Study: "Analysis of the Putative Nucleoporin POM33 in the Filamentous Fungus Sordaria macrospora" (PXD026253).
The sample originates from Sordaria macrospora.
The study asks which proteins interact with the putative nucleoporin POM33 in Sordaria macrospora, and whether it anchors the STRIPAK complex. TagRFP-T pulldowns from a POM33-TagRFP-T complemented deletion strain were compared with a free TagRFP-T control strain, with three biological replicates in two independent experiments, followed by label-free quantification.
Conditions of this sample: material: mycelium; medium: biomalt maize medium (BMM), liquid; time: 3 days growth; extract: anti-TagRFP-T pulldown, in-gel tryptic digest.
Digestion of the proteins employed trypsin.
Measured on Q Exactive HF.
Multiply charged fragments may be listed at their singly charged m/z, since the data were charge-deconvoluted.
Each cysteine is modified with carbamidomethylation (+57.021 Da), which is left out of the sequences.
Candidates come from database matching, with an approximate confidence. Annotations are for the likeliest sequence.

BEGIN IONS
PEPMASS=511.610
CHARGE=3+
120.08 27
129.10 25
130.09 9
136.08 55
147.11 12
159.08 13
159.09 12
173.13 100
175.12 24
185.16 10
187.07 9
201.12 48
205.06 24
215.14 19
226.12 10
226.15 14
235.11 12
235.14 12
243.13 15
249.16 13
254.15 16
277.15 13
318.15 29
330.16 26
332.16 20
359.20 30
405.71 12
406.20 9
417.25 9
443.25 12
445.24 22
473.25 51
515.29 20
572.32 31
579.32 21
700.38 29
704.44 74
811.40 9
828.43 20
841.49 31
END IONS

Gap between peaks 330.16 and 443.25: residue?
Gap of 113.09 observed, consistent with residue mass 113.08 for leucine or isoleucine (L/I).

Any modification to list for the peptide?
No.

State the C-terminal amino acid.
It is arginine (R).

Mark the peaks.
175.12 [y1 +R], 359.20 [y3 +PS], 473.25 [y4 +N], 572.32 [y5 +V], 700.38 [y6 +Q], 828.43 [y7 +Q], 201.12 [b2 +SI], 330.16 [b3 +E], 443.25 [b4 +I], 811.40 [y7-17], 405.71 [y7-18^2+], 406.20 [y7-17^2+], 173.13 [a2], 215.14 [internal IE-28], 243.13 [internal IE], 249.16 [internal IY-28], 277.15 [internal IY], 136.08 [Y immonium]

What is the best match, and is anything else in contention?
{"SIEIYVQQVNPSR": "90%"}

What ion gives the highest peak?
Peak at m/z 173.13, assigned a2: the first 2 residues (SI), charge 1+, minus CO.

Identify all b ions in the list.
b2, b3 and b4.